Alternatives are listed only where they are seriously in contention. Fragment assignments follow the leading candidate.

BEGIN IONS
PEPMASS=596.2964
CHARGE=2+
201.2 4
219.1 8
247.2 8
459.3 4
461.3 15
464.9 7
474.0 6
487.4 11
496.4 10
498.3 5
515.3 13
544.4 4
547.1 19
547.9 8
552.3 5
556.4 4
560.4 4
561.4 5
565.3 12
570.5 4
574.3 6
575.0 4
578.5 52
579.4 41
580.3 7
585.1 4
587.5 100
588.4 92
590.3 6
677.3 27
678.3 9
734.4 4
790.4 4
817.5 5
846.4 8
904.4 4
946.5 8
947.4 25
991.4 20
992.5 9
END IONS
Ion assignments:
201.2 → b2+
461.3 → y4+
487.4 → y9-H2O++
496.4 → y9++
498.3 → b5-NH3+
515.3 → b5+
547.1 → y10++
574.3 → a6+
587.5 → prec-H2O++
590.3 → y5+
677.3 → y6+
678.3 → y6+ 13C
790.4 → y7+
904.4 → y8+
991.4 → y9+
992.5 → y9+ 13C
Sequence: VTSNLSEGQEK
How sure: 99%
Modified residues: none; Molecular formula: C48H82N14O21; Calculated monoisotopic mass: 1190.5779 Da; Precursor mass error: +0.3 ppm; Intensity explained: 44%; Bonds covered: 7 of 10; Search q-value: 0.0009; Measured neutral mass: 1190.578 Da; Residues whose order the peaks leave open: G8-K11

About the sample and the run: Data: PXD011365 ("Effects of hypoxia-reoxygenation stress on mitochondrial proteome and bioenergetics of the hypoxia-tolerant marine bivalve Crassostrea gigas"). Sample species: Magallana gigas. Experimental condition: material: gill mitochondria; extract: phosphoprotein-enriched mitochondrial proteins. The sample was digested using trypsin. Fragment masses are of low resolution, good to about 0.5 m/z.